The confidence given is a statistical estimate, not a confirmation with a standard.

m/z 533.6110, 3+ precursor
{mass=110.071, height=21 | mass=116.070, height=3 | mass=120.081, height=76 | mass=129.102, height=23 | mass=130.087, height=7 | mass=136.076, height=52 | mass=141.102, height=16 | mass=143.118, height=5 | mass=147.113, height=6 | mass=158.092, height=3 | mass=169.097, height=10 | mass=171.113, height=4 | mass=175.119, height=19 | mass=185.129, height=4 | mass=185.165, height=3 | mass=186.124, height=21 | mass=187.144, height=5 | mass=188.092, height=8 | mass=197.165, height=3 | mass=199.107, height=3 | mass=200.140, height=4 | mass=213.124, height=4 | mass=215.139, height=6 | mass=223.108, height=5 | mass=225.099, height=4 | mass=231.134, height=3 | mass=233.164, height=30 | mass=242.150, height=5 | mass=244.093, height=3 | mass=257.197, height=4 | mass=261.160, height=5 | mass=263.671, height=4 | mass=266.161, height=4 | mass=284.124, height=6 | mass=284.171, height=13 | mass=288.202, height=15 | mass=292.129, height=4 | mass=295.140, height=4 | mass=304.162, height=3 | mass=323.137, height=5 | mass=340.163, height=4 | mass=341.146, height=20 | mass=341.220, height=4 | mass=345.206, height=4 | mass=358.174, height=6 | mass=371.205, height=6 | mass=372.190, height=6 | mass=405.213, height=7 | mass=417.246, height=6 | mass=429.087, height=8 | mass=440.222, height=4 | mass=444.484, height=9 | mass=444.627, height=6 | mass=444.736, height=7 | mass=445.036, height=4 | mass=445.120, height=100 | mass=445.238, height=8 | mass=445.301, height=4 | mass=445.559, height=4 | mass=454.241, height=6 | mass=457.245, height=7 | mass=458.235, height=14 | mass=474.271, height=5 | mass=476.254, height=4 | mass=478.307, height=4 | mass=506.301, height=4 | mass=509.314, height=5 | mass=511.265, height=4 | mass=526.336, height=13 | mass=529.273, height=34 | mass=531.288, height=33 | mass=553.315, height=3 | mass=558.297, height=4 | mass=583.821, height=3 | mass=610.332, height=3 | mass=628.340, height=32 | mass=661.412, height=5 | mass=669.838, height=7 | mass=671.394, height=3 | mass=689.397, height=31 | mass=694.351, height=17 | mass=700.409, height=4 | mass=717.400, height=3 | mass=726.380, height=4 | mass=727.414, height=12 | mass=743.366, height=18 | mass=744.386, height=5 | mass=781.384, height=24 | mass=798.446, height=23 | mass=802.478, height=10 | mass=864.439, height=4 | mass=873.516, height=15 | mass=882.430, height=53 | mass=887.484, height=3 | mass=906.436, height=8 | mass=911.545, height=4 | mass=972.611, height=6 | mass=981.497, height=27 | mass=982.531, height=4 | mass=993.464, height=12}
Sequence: FLGDK[+57.0215]VTSYGGELR (70%)
Precursor neutral mass: 1597.811 Da
Ions assigned:
120.08,F immonium
136.08,Y immonium
158.09,y1-NH3
175.12,y1
233.16,a2
244.09,int. GGE
261.16,b2
288.20,y2
358.17,int. GDK[+57.0215]
417.25,y3
457.25,y4-NH3
474.27,y4
531.29,y5
669.84,y12++
689.40,a6
694.35,y6
717.40,b6
726.38,y13++
781.38,y7
882.43,y8
981.50,y9

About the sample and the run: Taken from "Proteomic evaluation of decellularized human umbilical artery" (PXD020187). Sample from Homo sapiens. Conditions of this sample: material: umbilical artery; treatment: native (not decellularized). Proteolytic enzyme: trypsin. Instrument and fragmentation method: LTQ, HCD.